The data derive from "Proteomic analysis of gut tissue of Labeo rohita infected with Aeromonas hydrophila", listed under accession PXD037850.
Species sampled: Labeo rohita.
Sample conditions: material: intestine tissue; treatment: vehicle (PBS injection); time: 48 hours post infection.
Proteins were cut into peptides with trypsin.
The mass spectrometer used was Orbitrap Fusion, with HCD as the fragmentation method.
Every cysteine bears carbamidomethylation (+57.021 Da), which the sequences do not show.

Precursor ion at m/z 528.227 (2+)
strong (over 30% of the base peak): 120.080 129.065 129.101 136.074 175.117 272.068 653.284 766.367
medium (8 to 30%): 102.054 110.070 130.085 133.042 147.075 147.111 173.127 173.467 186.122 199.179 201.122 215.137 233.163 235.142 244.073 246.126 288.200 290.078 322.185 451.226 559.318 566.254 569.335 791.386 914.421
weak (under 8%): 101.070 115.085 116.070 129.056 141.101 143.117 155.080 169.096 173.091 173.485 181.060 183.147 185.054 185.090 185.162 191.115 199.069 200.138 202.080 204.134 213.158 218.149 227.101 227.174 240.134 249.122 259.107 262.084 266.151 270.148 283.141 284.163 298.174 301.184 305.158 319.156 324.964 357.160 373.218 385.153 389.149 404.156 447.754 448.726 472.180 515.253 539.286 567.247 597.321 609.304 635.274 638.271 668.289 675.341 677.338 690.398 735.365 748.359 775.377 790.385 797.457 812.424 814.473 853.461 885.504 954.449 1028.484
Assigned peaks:
mz,ion
175.117,y1 +R
322.185,y2 +F
451.226,y3 +E
566.254,y4 +D
653.284,y5 +S
766.367,y6 +L
290.078,b2 +EC
305.158,y2-NH3
635.274,y5-H2O
748.359,y6-H2O
272.068,b2-H2O
385.153,b3-H2O
472.180,b4-H2O
102.054,a1
262.084,a2
120.080,imm. F
133.042,imm. C(cam)
ID: ECLSDEFR, almost certain
PTMs: only the fixed ones
Theoretical neutral mass: 1054.4390 Da
Share of listed intensity explained: 39%
Cleavages seen: 6 of 7
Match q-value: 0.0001
Precursor neutral mass: 1054.439 Da